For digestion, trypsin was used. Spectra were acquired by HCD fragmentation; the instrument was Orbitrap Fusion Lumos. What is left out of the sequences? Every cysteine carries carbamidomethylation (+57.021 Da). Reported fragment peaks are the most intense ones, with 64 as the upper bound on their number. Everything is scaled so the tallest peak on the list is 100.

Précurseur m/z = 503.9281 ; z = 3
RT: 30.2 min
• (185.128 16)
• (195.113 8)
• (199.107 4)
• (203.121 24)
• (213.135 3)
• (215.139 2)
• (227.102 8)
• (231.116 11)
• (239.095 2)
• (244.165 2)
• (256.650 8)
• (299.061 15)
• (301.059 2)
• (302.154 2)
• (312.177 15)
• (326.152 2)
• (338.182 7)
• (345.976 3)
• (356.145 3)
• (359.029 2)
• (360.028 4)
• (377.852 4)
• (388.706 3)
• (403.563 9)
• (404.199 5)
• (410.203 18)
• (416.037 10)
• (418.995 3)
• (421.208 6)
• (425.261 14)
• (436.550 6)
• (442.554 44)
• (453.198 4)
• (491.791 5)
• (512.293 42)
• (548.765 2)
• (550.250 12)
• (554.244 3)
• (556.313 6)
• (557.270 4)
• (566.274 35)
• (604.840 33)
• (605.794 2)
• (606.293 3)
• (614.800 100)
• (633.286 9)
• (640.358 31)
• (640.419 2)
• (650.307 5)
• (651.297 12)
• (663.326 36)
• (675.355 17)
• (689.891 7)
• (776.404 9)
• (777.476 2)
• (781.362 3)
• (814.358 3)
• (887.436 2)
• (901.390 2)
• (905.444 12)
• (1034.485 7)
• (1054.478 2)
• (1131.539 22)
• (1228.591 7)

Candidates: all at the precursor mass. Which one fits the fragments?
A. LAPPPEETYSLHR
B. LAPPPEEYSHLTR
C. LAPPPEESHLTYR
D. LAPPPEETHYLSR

Pick A, LAPPPEETYSLHR.

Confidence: 0.99
Peaks accounted for: y2 312.177; y3 425.261; y3^2 213.135; y4 512.293; y4^2 256.650; y5 675.355; y5^2 338.182; y6 776.404; y6^2 388.706; y7 905.444; y8 1034.485; y9 1131.539; y9^2 566.274; y10 1228.591; y10^2 614.800; y10^3 410.203; y11^2 663.326; y11^3 442.554; b2 185.128; y7-H2O 887.436; y9-H2O^2 557.270; y10-H2O^2 605.794; y10-NH3^2 606.293; internal PP 195.113; internal PE-CO 199.107; internal PE 227.102; internal PEE 356.145; internal PPPE 421.208; internal PPEE 453.198; internal PPPEE 550.250; internal PPEET 554.244; internal PPPEET 651.297